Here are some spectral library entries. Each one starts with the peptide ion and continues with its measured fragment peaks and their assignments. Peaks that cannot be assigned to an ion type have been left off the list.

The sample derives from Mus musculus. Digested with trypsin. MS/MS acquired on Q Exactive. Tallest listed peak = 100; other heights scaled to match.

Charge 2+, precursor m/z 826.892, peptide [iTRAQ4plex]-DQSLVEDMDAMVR
145.108(12) "cleaved tag"
158.093(12) "y1-NH3"
175.119(59) "y1"
187.072(10) "internal DA"
257.161(14) "y2-NH3"
260.137(62) "b1"
318.111(13) "internal MDA"
388.196(24) "b2"
447.232(14) "a3"
457.217(40) "b3-H2O"
475.225(36) "b3"
476.265(100) "y4"
560.317(14) "a4"
570.300(24) "b4-H2O"
588.312(23) "b4"
687.380(15) "b5"
722.333(48) "y6"
837.359(19) "y7"
931.450(11) "b7"
966.403(25) "y8"
1065.471(31) "y9"
1178.553(18) "y10"
1265.585(17) "y11"
1393.643(10) "y12"
P(correct): 99%

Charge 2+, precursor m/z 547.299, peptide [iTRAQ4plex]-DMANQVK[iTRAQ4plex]
145.109(13) "cleaved tag"
243.110(5) "internal NQ"
260.137(40) "b1"
291.215(100) "y1"
363.183(6) "a2"
390.284(23) "y2"
391.177(16) "b2"
434.220(5) "a3"
462.215(16) "b3"
500.333(5) "y3-H2O"
501.316(10) "y3-NH3"
518.343(6) "y3"
538.787(10) "prec-NH3²⁺"
576.258(17) "b4"
632.386(14) "y4"
703.424(14) "y5"
704.317(16) "b5"
834.465(13) "y6"
P(correct): 99%